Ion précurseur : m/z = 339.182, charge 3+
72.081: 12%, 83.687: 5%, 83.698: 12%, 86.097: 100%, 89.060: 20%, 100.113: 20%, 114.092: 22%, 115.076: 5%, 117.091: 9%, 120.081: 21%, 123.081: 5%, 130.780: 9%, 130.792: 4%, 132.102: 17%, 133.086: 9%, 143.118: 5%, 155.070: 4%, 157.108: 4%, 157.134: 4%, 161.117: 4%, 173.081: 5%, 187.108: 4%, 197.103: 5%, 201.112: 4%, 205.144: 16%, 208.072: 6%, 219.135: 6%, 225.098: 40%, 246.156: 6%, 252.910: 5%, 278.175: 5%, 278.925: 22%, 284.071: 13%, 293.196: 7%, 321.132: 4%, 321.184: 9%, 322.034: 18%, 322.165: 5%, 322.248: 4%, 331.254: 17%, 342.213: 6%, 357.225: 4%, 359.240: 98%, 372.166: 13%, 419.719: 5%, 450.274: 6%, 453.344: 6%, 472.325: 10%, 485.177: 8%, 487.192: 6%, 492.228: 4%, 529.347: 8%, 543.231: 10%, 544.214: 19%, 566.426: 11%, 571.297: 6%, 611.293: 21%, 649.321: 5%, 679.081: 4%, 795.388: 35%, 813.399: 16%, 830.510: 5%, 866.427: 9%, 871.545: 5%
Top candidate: SHFDGIRAL [0.99]
Modifications: none | Monoisotopic mass: 1014.5247 Da | Bonds covered: 7 of 8 | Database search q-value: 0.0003 | From protein: Striatin (STRN, O43815) | Species: Homo sapiens | Precursor neutral mass: 1014.524 Da
Assigned peaks: 86.097 L/I immonium | 114.092 y1-H2O | 120.081 F immonium | 132.102 y1 | 197.103 a2 | 225.098 b2 | 342.213 y3-NH3 | 359.240 y3 | 372.166 b3 | 472.325 y4 | 487.192 b4 | 529.347 y5 | 544.214 b5 | 795.388 b7-H2O | 813.399 b7 | 866.427 b8-H2O

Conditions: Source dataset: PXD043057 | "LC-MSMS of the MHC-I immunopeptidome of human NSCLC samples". Taxonomy: Homo sapiens. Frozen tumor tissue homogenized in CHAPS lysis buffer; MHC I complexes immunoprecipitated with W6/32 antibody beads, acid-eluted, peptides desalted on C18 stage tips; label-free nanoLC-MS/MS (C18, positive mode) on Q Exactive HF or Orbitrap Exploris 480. Conditions of this sample: material: lung tumor tissue; clinical group: non-small cell lung carcinoma; extract: MHC class I immunoprecipitation (W6/32), eluted peptides. The peptides went into the measurement without being digested by a protease.